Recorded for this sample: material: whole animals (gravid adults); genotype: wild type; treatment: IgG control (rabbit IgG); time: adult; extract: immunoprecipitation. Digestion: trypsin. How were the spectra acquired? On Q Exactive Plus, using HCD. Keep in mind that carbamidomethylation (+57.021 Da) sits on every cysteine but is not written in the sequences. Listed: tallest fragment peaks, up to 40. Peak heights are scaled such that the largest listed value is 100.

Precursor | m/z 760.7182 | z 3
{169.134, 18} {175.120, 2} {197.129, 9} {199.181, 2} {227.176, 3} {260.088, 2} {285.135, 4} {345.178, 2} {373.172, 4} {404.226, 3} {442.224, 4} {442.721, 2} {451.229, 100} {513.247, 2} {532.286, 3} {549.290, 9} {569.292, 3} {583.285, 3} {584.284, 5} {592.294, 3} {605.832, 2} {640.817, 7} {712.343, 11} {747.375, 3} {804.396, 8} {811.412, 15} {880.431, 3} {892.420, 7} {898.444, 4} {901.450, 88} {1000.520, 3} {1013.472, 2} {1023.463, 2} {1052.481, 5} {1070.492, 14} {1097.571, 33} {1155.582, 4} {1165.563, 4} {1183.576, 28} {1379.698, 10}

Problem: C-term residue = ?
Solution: Arginine (R).

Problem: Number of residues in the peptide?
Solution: 22 amino acid residues.

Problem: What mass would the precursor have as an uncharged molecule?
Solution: Taking the proton mass 1.00728 off the m/z and then multiplying by 3 gives 2279.133 Da.

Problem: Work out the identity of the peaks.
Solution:
y1 +R: 175.120
y4 +SAA: 404.226
y5 +Q: 532.286
y7 +SQ: 747.375
y8 +G: 804.396
y9 +P: 901.450
y9^2+: 451.229
y10 +V: 1000.520
y11 +P: 1097.571
y11^2+: 549.290
y12^2+ +L: 605.832
b2 +FH: 285.135
b4 +LD: 513.247
b5 +A: 584.284
b6 +Q: 712.343
b7 +V: 811.412
b8 +S: 898.444
b9 +N[Deamidated]: 1013.472
b10 +G: 1070.492
b11 +L: 1183.576
b11^2+: 592.294
b12^2+ +P: 640.817
b13 +V: 1379.698
y9-18^2+: 442.224
b8-18: 880.431
b10-18: 1052.481
b11-18: 1165.563
b11-18^2+: 583.285
a11: 1155.582
int. PV-28: 169.134
int. PV: 197.129
int. SN[Deamidated]G: 260.088
int. SN[Deamidated]GL: 373.172

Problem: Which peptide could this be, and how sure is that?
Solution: FHLDAQVSN[Deamidated]GLPVPGSQQSAAR
Estimated confidence: very strong
Alternatives: nothing close

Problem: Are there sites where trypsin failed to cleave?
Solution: Zero.

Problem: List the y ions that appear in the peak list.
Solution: y1, y4, y5, y7, y8, y9, y10, y11 and y12.

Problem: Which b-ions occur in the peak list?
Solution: b2, b4, b5, b6, b7, b8, b9, b10, b11, b12 and b13.

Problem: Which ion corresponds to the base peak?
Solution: m/z 451.229 = y9^2+; the last 9 residues (PGSQQSAAR), charge 2+.